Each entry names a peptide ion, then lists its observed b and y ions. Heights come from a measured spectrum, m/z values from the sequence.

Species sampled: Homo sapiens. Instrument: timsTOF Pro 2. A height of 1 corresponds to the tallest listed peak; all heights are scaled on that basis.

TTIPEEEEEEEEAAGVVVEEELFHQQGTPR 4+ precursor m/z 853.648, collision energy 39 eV
[316.19,0.40] b3;
[413.24,0.36] b4;
[430.24,0.50] y4;
[542.29,0.25] y9^2;
[558.30,0.45] y5;
[671.32,0.51] b6;
[671.33,0.58] y11^2;
[686.36,0.46] y6;
[735.85,0.75] y12^2;
[785.39,0.50] y13^2;
[800.37,0.36] b7;
[823.42,0.65] y7;
[834.92,0.75] y14^2;
[884.45,1.00] y15^2;
[912.97,0.92] y16^2;
[929.41,0.64] b8;
[948.48,0.39] y17^2;
[984.00,0.75] y18^2;
[1048.52,0.76] y19^2;
[1058.45,0.53] b9;
[1113.05,0.38] y20^2;
[1177.57,0.57] y21^2;
[1187.49,0.25] b10;
[1212.61,0.41] y10;
[1341.65,0.22] y11;
[1470.70,0.27] y12

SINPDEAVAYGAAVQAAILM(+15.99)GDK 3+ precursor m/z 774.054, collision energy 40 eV
[201.12,0.18] b2;
[315.17,0.65] b3;
[319.16,0.42] y3;
[412.22,0.21] b4;
[466.20,0.51] y4;
[481.75,0.31] y9^2;
[527.25,0.23] b5;
[531.29,0.27] y10^2;
[579.28,0.32] y5;
[602.32,0.23] y12^2;
[630.83,0.32] y13^2;
[656.29,0.23] b6;
[692.36,0.23] y6;
[712.37,0.31] y14^2;
[727.33,0.24] b7;
[747.88,0.28] y15^2;
[763.40,0.70] y7;
[797.42,0.16] y16^2;
[826.39,0.35] b8;
[834.44,1.00] y8;
[897.43,0.08] b9;
[897.46,0.12] y18^2;
[962.50,0.51] y9;
[1003.50,0.03] y20^2;
[1060.49,0.29] b10;
[1061.57,0.15] y10;
[1117.52,0.28] b11;
[1132.60,0.17] y11;
[1188.55,0.10] b12;
[1203.64,0.14] y12;
[1259.59,0.20] b13;
[1260.66,0.22] y13;
[1423.72,0.10] y14;
[1494.76,0.11] y15;
[1593.83,0.12] y16

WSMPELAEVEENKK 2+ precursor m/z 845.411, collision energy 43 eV
[389.25,0.46] y3;
[405.16,0.57] b3;
[518.29,0.69] y4;
[631.25,0.50] b5;
[647.34,0.92] y5;
[744.34,1.00] b6;
[746.40,0.59] y6;
[815.38,0.66] b7;
[875.45,0.58] y7;
[946.48,0.44] y8;
[1059.57,0.70] y9;
[1188.61,0.41] y10;
[1285.66,0.49] y11;
[1416.70,0.19] y12;
[1543.71,0.41] b13

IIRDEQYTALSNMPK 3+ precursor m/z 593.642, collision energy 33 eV
[244.17,0.66] y2;
[378.21,0.65] b6^2;
[489.25,0.35] y4;
[498.30,0.27] b4;
[510.26,0.48] b8^2;
[576.28,0.89] y5;
[627.35,1.00] b5;
[689.37,0.73] y6;
[755.40,0.64] b6;
[760.40,0.75] y7;
[833.42,0.23] y14^2;
[861.45,0.33] y8;
[918.47,0.47] b7;
[1019.52,0.10] b8;
[1024.51,0.04] y9;
[1090.55,0.25] b9

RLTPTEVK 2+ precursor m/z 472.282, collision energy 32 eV
[371.24,0.51] b3;
[375.22,0.36] y3;
[476.27,0.40] y4;
[569.34,0.32] b5;
[573.32,0.31] y5;
[698.38,1.00] b6;
[787.46,0.34] y7;
[797.45,0.29] b7

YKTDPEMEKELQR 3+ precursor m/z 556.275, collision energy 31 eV
[208.63,0.07] y3^2;
[292.17,0.68] b2;
[337.20,1.00] y5^2;
[393.21,0.61] b3;
[416.26,0.85] y3;
[467.24,0.65] y7^2;
[508.24,0.55] b4;
[531.77,0.97] y8^2;
[545.30,0.64] y4;
[580.29,0.52] y9^2;
[605.29,0.68] b5;
[626.28,0.60] b10^2;
[637.81,0.58] y10^2;
[673.40,0.64] y5;
[688.33,0.67] y11^2;
[734.34,0.48] b6;
[746.85,0.68] b12^2;
[752.38,0.53] y12^2;
[802.44,0.30] y6;
[933.48,0.66] y7;
[1062.52,0.36] y8;
[1122.51,0.34] b9;
[1159.58,0.15] y9;
[1274.60,0.15] y10;
[1492.70,0.07] b12

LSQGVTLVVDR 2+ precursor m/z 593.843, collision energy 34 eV
[290.15,0.13] y2;
[329.18,0.10] b3;
[386.20,0.11] b4;
[389.21,0.30] y3;
[485.27,0.23] b5;
[488.28,0.09] y4;
[586.32,0.10] b6;
[601.37,0.18] y5;
[699.40,0.06] b7;
[702.41,1.00] y6;
[798.47,0.09] b8;
[801.48,0.24] y7;
[858.50,0.76] y8;
[986.56,0.22] y9;
[1073.59,0.13] y10

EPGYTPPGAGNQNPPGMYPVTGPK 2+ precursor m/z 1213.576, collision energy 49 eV
[402.23,1.00] y4;
[548.24,0.63] b5;
[870.40,0.08] b9;
[1143.59,0.83] y11;
[1169.52,0.53] b12;
[1283.57,0.47] b13;
[1380.62,0.45] b14

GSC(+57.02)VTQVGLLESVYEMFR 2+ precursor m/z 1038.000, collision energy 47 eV
[305.09,0.20] b3;
[322.19,0.20] y2;
[404.16,0.23] b4;
[453.23,0.24] y3;
[505.21,0.12] b5;
[582.27,0.18] y4;
[633.27,0.19] b6;
[732.33,1.00] b7;
[745.33,0.20] y5;
[789.36,0.16] b8;
[902.44,0.38] b9;
[931.43,0.18] y7;
[1015.52,0.06] b10;
[1060.48,0.31] y8;
[1144.57,0.16] b11;
[1173.56,0.19] y9;
[1286.64,0.22] y10;
[1330.67,0.21] b13;
[1343.67,0.16] y11;
[1442.73,0.02] y12;
[1622.77,0.19] b15;
[1671.84,0.18] y14